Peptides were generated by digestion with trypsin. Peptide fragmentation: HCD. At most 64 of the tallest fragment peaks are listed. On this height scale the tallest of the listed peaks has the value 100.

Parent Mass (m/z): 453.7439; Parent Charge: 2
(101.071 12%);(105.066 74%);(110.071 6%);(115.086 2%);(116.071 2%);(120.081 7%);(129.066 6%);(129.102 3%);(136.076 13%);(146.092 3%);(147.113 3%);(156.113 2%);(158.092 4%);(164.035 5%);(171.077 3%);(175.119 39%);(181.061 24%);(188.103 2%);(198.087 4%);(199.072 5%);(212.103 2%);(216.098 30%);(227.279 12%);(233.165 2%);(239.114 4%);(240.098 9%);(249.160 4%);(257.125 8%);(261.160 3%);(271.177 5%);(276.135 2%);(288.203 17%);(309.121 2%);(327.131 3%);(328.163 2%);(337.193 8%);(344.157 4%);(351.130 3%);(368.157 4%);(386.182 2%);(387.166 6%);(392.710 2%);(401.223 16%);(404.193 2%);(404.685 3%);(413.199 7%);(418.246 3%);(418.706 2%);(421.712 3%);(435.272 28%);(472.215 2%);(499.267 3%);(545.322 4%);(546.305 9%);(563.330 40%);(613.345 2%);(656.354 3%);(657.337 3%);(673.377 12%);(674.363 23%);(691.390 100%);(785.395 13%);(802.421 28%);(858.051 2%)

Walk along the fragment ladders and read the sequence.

Charge 2+ and m/z 453.7439 put the neutral mass of the precursor at 905.473 Da.

y series | from C-terminus | start H2O + H+ (19.018):
y1 175.119: +156.101 = R
y2 288.203: +113.084 = L/I
y3 435.272: +147.069 = F
y4 563.330: +128.058 = Q
y5 691.390: +128.060 = Q
How far from the last y ion to MH+? 215.09 = a mass that would fit N + T, or Q + S

b series, reading in from the N-terminus, initial value a proton (1.007):
b2 216.098: +215.091 = a mass that would fit N + T, or Q + S
b3 344.157: +128.059 = Q
b4 472.215: +128.058 = Q
Mass difference, last b ion to MH+ minus H2O: 416.25 = unidentified residues

So far the sequence reads [215.091 Da]QQFLR, with masses in place of the unread parts. I and L are not distinguished.

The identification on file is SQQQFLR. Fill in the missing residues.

The gap of 215.091 is SQ, calculated 215.091.
Peptide mass: 905.472 Da (calculated).

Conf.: 99%
Identified fragments:
101.071 immonium Q
120.081 immonium F
158.092 y1-NH3
175.119 y1
188.103 a2
198.087 b2-H2O
199.072 b2-NH3
216.098 b2
233.165 int. FL-CO
257.125 int. QQ
261.160 int. FL
271.177 y2-NH3
276.135 int. QF
288.203 y2
327.131 b3-NH3
344.157 b3
404.193 int. QQF
418.246 y3-NH3
435.272 y3
472.215 b4
545.322 y4-H2O
546.305 y4-NH3
563.330 y4
674.363 y5-NH3
691.390 y5
802.421 y6-NH3